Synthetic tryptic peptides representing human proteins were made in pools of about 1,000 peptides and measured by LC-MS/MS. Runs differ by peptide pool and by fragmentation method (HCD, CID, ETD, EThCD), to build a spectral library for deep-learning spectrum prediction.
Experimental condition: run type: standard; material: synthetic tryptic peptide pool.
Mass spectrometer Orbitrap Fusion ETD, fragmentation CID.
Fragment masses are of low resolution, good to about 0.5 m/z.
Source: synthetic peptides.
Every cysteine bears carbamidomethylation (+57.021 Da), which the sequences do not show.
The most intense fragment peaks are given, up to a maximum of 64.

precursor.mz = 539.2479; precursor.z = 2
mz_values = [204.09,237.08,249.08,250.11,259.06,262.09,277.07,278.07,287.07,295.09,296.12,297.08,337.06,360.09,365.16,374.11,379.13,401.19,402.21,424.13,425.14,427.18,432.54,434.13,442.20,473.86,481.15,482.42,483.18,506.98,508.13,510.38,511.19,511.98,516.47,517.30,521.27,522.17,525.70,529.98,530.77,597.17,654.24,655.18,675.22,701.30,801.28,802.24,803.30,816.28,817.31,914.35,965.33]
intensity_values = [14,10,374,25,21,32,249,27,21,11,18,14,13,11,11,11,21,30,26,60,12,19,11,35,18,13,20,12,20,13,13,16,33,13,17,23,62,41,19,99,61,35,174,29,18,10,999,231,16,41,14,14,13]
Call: YIFGGYDDK - 99%
PTMs: none
Chemical formula: C51H68N10O16
Mass error: -0.2 ppm
Share of listed intensity explained: 76%
Cleavages seen: 4 of 8
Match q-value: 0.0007
Residues whose order the peaks leave open: Y1-I2, G5-D7, D8-K9
Fragment matches: y7 801.28, a2 249.08, b2 277.07, y7 13C 802.24, y6 654.24, precursor-18^2+ 529.98, b3 424.13, b7 816.28, y5 597.17, y2 262.09, y7^2+ 401.19, y6 13C 655.18, b2-18 259.06, b7 13C 817.31, b3 13C 425.14